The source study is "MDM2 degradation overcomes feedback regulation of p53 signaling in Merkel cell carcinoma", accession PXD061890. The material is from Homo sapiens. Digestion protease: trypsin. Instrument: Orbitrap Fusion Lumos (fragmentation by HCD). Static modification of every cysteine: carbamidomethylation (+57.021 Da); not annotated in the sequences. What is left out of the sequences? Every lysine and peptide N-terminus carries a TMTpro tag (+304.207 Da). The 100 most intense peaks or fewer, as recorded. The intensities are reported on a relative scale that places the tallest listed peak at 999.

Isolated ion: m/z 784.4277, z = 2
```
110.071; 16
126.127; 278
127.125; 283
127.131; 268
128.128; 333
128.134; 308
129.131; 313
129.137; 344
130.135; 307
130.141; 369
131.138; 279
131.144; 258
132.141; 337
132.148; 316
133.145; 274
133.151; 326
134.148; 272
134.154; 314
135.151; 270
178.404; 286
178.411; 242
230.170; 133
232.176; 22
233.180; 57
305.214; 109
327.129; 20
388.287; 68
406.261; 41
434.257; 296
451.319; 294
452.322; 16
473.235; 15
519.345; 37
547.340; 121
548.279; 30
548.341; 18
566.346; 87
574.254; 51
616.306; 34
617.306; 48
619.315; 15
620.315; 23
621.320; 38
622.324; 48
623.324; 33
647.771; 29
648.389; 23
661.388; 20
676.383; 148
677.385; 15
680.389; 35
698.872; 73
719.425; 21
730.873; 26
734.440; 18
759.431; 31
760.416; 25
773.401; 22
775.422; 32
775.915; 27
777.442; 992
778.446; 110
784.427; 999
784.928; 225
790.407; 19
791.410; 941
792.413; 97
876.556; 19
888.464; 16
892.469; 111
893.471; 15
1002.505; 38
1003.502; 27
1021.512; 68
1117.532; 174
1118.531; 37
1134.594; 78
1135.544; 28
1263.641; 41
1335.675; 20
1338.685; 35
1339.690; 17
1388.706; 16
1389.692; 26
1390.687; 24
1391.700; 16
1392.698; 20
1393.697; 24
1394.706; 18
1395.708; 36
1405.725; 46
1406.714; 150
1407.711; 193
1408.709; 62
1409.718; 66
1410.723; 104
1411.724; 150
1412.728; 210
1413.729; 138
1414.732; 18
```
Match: EIEDPNDK (very high)
Mods: only the fixed ones
Elemental formula: C55[13C]14H112N12[15N]4O24
Cleavages seen: 7 of 7
From protein: Calmegin (CLGN, O14967)
Position in protein: 266-273
Precursor neutral mass: 1566.841 Da
Stretches of unproven order: none
Fragment matches: [(784.427, "prec++"), (777.442, "y4"), (791.410, "b4"), (130.141, "reporter ion"), (129.137, "reporter ion"), (132.141, "reporter ion"), (128.128, "reporter ion"), (133.151, "reporter ion"), (132.148, "reporter ion"), (134.154, "reporter ion"), (129.131, "reporter ion"), (128.134, "reporter ion"), (130.135, "reporter ion"), (434.257, "b1"), (451.319, "y1"), (127.125, "reporter ion"), (131.138, "reporter ion"), (126.127, "reporter ion"), (133.145, "reporter ion"), (134.148, "reporter ion"), (135.151, "reporter ion"), (127.131, "reporter ion"), (131.144, "reporter ion"), (784.928, "prec++ isotope"), (1117.532, "b7"), (676.383, "b3"), (547.340, "b2"), (892.469, "y5"), (778.446, "y4 isotope"), (305.214, "cleaved tag"), (792.413, "b4 isotope"), (566.346, "y2"), (1134.594, "y7"), (1021.512, "y6"), (406.261, "a1"), (1002.505, "b6"), (1118.531, "b7 isotope"), (519.345, "a2"), (680.389, "y3"), (775.422, "prec-H2O++"), (759.431, "y4-H2O"), (1003.502, "b6 isotope"), (760.416, "y4-NH3"), (648.389, "a3"), (773.401, "b4-H2O"), (327.129, "DPN internal"), (548.341, "b2 isotope"), (888.464, "b5"), (452.322, "y1 isotope"), (677.385, "b3 isotope"), (893.471, "y5 isotope")]